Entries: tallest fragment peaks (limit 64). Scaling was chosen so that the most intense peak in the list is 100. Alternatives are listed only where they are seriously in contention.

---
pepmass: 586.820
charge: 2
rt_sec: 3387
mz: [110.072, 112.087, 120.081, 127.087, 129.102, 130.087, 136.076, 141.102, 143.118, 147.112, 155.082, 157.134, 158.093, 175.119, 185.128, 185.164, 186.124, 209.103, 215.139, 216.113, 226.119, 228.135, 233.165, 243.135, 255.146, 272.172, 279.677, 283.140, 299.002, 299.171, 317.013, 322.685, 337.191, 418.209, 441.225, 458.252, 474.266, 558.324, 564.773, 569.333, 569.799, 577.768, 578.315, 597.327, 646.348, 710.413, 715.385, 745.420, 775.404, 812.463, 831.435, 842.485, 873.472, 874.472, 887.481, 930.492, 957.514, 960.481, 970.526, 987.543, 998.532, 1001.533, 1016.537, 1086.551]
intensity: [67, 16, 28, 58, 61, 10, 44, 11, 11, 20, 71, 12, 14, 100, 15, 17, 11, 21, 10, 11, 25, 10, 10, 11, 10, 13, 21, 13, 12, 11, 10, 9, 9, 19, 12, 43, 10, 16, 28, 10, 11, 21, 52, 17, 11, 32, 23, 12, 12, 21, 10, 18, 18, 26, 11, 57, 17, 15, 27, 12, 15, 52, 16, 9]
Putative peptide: GPAGYLRPWR 99%
Modifications: none
From protein: SHSP domain-containing protein (GEV33_012672, A0A8J6H942)
Protein positions: 47-56
Taxon: Tenebrio molitor
Precursor neutral mass: 1171.625 Da
Residues the ladder does not order: G1-P2, Y5-R7, P8-W9
Peak labels:
m/z 175.119: y1
m/z 458.252: y3
m/z 474.266: y7^2
m/z 155.082: b2
m/z 226.119: b3
m/z 283.140: b4
m/z 715.385: b7
m/z 158.093: y1-NH3
m/z 441.225: y3-NH3
m/z 597.327: y4-NH3
m/z 710.413: y5-NH3
m/z 873.472: y6-NH3
m/z 930.492: y7-NH3
m/z 1001.533: y8-NH3
m/z 127.087: a2
m/z 255.146: a4
m/z 112.087: imm R-NH3
m/z 136.076: imm Y

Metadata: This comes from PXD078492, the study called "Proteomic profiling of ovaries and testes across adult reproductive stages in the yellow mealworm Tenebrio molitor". The biological material was derived from Tenebrio molitor. Sample details: material: ovary; time: 1 days post-eclosion. Protein cleavage by trypsin. For these measurements the instrument was Q Exactive HF and fragmentation was done by HCD.